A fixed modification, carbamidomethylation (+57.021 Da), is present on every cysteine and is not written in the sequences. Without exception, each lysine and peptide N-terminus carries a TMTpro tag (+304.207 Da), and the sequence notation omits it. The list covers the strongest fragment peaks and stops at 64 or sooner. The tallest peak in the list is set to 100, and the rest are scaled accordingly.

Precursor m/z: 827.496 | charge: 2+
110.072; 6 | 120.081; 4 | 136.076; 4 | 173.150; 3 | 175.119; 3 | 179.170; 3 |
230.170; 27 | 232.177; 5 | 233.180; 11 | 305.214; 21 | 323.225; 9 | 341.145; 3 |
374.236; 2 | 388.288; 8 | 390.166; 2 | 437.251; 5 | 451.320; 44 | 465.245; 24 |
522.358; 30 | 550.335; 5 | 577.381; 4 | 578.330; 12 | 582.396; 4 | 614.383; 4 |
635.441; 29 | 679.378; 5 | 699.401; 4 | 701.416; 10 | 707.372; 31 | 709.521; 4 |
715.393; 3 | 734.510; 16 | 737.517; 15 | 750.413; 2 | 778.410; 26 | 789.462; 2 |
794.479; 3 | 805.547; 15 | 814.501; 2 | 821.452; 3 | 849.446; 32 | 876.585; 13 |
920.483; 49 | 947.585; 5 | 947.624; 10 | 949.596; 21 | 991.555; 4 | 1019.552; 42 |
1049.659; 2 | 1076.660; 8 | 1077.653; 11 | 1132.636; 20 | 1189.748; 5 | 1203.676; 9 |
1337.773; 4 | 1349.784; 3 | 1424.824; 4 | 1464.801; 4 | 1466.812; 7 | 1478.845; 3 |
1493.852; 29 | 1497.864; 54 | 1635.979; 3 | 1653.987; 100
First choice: CLEAAAVLAK (very high, 99%)
PTMs: only the fixed ones
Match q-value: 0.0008
Protein: Pyruvate dehydrogenase E1 component subunit beta (PDHB, A0A9F2MZQ7)
Residues: 255-264
Organism: Python bivittatus
Termini: one end was not made by the enzyme
Assigned peaks:
- tag ion, 305.214
- a1, 437.251
- y1, 451.320
- b1, 465.245
- y2, 522.358
- a2, 550.335
- b2, 578.330
- y3, 635.441
- a3, 679.378
- b3, 707.372
- y4, 734.510
- a4, 750.413
- b4, 778.410
- y5, 805.547
- a5, 821.452
- b5, 849.446
- y6, 876.585
- b6, 920.483
- y7, 947.624
- a7, 991.555
- b7, 1019.552
- y8, 1076.660
- b8, 1132.636
- y9, 1189.748
- b9, 1203.676
- precursor, 1653.987

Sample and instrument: The biological source of the sample is Python bivittatus. Conditions of this sample: material: heart ventricle tissue; mixed: pooled feeding timepoints (TMT multiplex). Proteins were proteolysed with trypsin. The mass spectrometer was Q Exactive HF-X. Charge deconvolution was applied to those fragments whose charge was readable.